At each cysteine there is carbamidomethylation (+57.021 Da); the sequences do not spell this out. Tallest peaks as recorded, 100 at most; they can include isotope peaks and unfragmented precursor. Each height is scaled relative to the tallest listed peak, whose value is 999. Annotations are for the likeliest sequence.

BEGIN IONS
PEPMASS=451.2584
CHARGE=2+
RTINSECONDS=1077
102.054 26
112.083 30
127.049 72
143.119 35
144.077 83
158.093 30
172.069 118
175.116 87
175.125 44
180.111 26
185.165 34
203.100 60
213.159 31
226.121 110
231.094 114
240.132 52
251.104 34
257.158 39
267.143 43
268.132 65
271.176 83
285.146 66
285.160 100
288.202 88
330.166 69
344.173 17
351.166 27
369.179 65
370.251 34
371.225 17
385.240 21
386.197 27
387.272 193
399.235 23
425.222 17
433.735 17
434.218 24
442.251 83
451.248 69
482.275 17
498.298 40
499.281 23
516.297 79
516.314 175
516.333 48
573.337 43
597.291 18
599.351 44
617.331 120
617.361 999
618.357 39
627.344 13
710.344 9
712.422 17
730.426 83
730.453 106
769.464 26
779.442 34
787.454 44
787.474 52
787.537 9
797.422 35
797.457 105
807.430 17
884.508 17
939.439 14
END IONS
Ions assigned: 102.054 Imm-E, 144.077 a2, 158.093 y1-NH3, 172.069 b2, 175.116 y1, 185.165 int VL-CO, 213.159 int VL, 257.158 a3, 267.143 b3-H2O, 268.132 b3-NH3, 271.176 y2-NH3, 285.160 b3, 288.202 y2, 330.166 int TEV, 369.179 b4-NH3, 370.251 y3-NH3, 386.197 b4, 387.272 y3, 442.251 prec-H2O++, 498.298 y4-H2O, 499.281 y4-NH3, 516.314 y4, 597.291 b6-NH3, 599.351 y5-H2O, 617.361 y5, 712.422 y6-H2O, 730.453 y6, 769.464 y7-H2O, 787.474 y7
Peptide: NGLTEVLR
Conf.: 99%
Mods: none
Monoisotopic mass: 900.5029 Da
Precursor mass error: -0.7 ppm
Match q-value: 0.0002
Order taken from the database: none

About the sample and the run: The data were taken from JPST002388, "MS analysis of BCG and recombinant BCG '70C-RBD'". The sample: organism: Mycobacterium bovis BCG; medium: Sauton medium; extract: SDS-PAGE gel band, in-gel trypsin digest. Protease for the digest: trypsin. Instrument | TripleTOF 5600.